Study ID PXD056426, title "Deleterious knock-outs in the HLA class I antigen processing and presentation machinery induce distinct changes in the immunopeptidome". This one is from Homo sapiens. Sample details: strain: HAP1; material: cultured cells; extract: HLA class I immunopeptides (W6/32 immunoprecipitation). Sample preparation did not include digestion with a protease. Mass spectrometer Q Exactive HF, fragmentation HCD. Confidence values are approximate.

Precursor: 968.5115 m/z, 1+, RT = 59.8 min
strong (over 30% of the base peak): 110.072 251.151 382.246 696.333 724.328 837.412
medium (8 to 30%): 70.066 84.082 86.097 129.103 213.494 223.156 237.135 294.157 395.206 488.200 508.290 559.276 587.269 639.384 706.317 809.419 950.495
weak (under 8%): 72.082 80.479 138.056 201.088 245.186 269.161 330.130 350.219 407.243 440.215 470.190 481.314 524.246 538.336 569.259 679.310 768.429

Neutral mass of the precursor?
The m/z less the proton mass (1.00728), all multiplied by 1, is 967.504 Da.

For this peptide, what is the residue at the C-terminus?
That is leucine or isoleucine (L/I).

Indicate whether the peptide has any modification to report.
No, there is none to report.

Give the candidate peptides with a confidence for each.
AEETGVHII
Assignment confidence: 99%
Lower-ranked matches: none found

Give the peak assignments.
245.19,y2
382.25,y3
481.31,y4
538.34,y5
639.38,y6
768.43,y7
201.09,b2
330.13,b3
488.20,b5
587.27,b6
724.33,b7
837.41,b8
470.19,b5-H2O
569.26,b6-H2O
706.32,b7-H2O
559.28,a6
696.33,a7
809.42,a8
950.50,p-H2O
223.16,HI-CO internal
237.14,VH internal
251.15,HI internal
294.16,GVH internal
350.22,VHI internal
395.21,TGVH internal
407.24,GVHI internal
72.08,immonium V
86.10,immonium L/I
110.07,immonium H

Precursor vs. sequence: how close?
The mass error is +7.0 ppm, as the calculated m/z is 968.5047.